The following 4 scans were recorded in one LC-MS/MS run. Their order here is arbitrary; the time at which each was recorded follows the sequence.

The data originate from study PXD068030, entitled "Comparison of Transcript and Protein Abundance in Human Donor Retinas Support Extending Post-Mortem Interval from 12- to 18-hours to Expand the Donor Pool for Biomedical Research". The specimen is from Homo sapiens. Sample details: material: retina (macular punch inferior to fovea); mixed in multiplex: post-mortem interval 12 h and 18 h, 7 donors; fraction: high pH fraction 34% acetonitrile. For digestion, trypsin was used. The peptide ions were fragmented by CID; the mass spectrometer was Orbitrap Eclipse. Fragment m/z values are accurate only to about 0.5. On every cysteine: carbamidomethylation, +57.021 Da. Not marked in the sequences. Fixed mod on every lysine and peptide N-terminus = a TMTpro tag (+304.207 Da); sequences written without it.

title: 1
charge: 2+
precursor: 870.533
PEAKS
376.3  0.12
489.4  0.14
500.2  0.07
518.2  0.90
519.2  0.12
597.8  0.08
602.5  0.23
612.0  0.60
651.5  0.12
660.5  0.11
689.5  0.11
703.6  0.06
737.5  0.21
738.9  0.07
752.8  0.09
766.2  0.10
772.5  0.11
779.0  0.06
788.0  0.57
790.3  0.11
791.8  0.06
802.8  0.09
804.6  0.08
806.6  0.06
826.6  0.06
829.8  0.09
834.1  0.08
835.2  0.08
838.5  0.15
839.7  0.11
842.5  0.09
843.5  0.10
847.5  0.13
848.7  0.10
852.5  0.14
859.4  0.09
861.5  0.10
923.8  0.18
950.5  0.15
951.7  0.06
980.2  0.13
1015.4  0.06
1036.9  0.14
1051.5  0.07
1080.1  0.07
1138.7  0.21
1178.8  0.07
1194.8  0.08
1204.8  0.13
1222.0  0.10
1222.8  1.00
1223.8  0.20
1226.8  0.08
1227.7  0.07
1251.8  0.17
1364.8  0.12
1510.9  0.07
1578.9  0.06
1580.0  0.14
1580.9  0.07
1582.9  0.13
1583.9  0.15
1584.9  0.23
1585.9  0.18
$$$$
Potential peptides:
- AILSTKPPGTF, 99%
Peak assignments: 518.2 y5; 950.5 y6; 1051.5 y7; 1138.7 y8; 1251.8 y9; 1364.8 y10; 376.3 b1; 489.4 b2; 602.5 b3; 689.5 b4; 1222.8 b6; 612.0 b6(2+); 660.5 b7(2+); 737.5 b9(2+); 788.0 b10(2+); 500.2 y5-H2O; 772.5 b5-H2O; 1204.8 b6-H2O; 779.0 b10-H2O(2+); 1194.8 a6; 861.5 p-H2O(2+); 519.2 y5 iso1; 951.7 y6 iso1; 1223.8 b6 iso1
RT (min): 66.6

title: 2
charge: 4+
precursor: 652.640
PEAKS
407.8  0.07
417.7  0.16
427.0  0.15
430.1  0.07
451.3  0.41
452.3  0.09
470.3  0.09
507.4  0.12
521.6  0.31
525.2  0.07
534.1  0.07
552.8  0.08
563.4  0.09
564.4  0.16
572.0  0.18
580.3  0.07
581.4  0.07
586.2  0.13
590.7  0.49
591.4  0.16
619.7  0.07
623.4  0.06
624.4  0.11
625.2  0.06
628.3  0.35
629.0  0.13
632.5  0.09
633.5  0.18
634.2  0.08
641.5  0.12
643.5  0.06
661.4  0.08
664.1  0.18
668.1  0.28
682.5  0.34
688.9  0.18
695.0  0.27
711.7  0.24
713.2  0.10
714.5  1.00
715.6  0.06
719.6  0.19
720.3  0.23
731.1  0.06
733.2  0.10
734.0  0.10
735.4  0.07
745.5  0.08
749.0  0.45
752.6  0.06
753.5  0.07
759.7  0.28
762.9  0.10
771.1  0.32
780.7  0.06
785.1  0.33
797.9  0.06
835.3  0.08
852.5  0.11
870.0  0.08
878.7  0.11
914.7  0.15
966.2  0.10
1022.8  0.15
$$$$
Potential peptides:
- VFTTVSQITAIEAQHLLK, 99%
Peak assignments: 451.3 y1; 564.4 y2; 407.8 y4(2+); 507.4 y6(2+); 572.0 y7(2+); 664.1 y9(2+); 714.5 y10(2+); 771.1 y11(2+); 835.3 y12(2+); 878.7 y13(2+); 753.5 b4; 852.5 b5; 641.5 b9(2+); 966.2 b15(2+); 1022.8 b16(2+); 632.5 b9-H2O(2+); 668.1 b10-H2O(2+); 624.4 a3; 452.3 y1 iso1
RT (min): 97.8

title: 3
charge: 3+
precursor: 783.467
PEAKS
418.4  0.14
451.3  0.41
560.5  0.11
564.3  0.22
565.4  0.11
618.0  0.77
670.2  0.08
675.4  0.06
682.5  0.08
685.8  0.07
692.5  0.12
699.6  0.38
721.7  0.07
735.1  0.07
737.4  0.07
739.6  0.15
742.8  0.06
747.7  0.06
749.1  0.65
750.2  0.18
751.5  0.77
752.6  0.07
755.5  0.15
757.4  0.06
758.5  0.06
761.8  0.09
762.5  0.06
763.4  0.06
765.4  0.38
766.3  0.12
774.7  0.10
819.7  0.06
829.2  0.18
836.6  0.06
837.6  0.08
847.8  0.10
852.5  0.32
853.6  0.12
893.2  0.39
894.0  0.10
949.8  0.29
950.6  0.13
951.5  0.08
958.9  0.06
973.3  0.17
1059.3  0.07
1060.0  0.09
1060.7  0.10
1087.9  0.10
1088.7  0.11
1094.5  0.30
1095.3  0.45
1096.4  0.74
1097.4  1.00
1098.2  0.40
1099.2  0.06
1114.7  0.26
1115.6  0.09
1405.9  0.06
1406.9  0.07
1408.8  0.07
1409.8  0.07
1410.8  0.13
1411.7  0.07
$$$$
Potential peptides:
- VKPSVDYVCQLK, 99%
Peak assignments: 451.3 y1; 564.3 y2; 692.5 y3; 852.5 y4; 1114.7 y6; 973.3 y11(2+); 836.6 b2; 560.5 b5(2+); 618.0 b6(2+); 699.6 b7(2+); 749.1 b8(2+); 829.2 b9(2+); 893.2 b10(2+); 949.8 b11(2+); 675.4 y3-NH3; 853.6 y4 iso1; 1115.6 y6 iso1
RT (min): 61.9

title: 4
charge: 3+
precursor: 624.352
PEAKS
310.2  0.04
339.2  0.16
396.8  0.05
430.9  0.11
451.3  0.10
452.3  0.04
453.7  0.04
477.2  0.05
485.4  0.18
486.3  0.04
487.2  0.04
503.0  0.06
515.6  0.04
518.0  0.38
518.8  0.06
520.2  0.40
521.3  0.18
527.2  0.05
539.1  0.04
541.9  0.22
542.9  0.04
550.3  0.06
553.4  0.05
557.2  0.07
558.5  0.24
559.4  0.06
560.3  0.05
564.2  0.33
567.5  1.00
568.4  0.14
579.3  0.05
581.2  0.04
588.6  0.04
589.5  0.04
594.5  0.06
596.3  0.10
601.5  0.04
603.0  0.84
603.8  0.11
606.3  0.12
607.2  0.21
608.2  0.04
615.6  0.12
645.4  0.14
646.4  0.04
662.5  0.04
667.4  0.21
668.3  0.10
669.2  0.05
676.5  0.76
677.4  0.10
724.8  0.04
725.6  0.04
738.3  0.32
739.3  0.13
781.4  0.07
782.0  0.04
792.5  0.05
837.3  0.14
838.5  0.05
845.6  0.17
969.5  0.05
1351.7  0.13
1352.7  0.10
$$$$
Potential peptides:
- LGAVFNQVAFPLQY, 99%
Peak assignments: 310.2 y2; 520.2 y4; 738.3 y6; 837.3 y7; 645.4 b4; 792.5 b5; 518.0 b7(2+); 567.5 b8(2+); 603.0 b9(2+); 1351.7 b10; 676.5 b10(2+); 724.8 b11(2+); 781.4 b12(2+); 845.6 b13(2+); 558.5 b8-H2O(2+); 667.4 y5 or b10-H2O(2+); 521.3 y4 iso1; 646.4 b4 iso1; 739.3 y6 iso1; 838.5 y7 iso1; 1352.7 b10 iso1
RT (min): 110.9